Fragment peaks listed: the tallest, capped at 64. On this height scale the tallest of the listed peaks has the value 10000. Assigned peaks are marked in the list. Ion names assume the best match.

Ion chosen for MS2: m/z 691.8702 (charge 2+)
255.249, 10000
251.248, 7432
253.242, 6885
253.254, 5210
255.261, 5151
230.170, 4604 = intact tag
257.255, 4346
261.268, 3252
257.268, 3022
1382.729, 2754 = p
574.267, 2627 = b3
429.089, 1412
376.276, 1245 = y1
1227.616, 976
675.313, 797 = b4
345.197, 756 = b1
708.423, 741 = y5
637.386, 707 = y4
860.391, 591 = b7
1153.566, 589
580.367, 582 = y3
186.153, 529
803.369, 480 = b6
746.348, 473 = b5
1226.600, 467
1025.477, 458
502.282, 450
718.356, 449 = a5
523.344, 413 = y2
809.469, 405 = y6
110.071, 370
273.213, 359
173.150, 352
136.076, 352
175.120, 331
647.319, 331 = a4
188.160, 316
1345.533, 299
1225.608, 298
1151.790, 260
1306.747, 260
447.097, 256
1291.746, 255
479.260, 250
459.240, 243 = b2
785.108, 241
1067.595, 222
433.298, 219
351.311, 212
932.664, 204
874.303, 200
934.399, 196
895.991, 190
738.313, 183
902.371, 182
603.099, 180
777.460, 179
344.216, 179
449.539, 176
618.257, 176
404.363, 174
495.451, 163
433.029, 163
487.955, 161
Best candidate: (tmt)-DNDTAGGFK(tmt) 0.90
PTMs: a TMT 6/10/11-plex tag on the N-terminus and a TMT 6/10/11-plex tag on K9
Elemental formula: C54[13C]8H97N13[15N]2O20
Calculated monoisotopic mass: 1381.7243 Da
Bond coverage: 8 of 8
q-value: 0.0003

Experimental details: The biological material was derived from Cyprinodon variegatus. Enzyme: trypsin. Instrument: LTQ Orbitrap Elite.